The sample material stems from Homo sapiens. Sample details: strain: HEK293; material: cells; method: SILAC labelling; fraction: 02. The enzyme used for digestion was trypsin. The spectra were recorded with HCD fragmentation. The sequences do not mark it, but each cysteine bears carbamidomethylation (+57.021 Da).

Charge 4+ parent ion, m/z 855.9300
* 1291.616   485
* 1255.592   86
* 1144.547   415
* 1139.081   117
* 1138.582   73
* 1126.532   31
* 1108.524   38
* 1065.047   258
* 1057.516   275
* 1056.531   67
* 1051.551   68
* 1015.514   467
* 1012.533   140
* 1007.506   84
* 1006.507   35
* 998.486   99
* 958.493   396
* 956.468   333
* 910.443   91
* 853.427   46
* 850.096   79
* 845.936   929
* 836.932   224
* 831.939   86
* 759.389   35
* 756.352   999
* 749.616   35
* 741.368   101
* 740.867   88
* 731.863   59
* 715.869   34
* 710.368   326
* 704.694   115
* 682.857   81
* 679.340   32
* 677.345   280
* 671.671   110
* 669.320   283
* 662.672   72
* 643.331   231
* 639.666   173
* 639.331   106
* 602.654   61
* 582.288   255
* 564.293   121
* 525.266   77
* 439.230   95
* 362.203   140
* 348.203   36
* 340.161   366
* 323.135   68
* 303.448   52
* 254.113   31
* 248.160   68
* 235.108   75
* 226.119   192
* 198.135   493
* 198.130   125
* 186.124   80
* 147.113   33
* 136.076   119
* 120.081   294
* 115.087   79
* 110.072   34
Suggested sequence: LPHSAHPSGKPPSAPASAPQNVFSTTVSSGYNTK with an M+1 precursor, 90%
Mods: none
Formula: C150H231N43O49
Order not fixed by the main ion series: L1-H3, S4-H6, P7-K10, P11-A14, P15-A18, P19-Q20, T26-V27
Fragment matches:
mz,ion
110.07,immonium H
120.08,immonium F
136.08,immonium Y
147.11,y1
186.12,int. GK
226.12,int. PQ
235.11,int. FS
248.16,y2
340.16,int. PQN
348.20,b3
362.20,y3
439.23,int. PQNV
525.27,y4
564.29,b18+++
582.29,y5
639.33,b20+++
639.67,b20+++ 13C
643.33,b6
669.32,y6
677.35,b21+++
682.86,b14++
710.37,b22+++
756.35,y7
759.39,b23+++
836.93,b18-H2O++
845.94,b18++
956.47,y9
958.49,b20++
1006.51,b21-H2O++
1012.53,b10
1015.51,b21++
1056.53,b22-NH3++
1057.52,y10
1065.05,b22++
1126.53,y11-H2O
1138.58,b23++
1139.08,b23++ 13C
1144.55,y11
1291.62,y12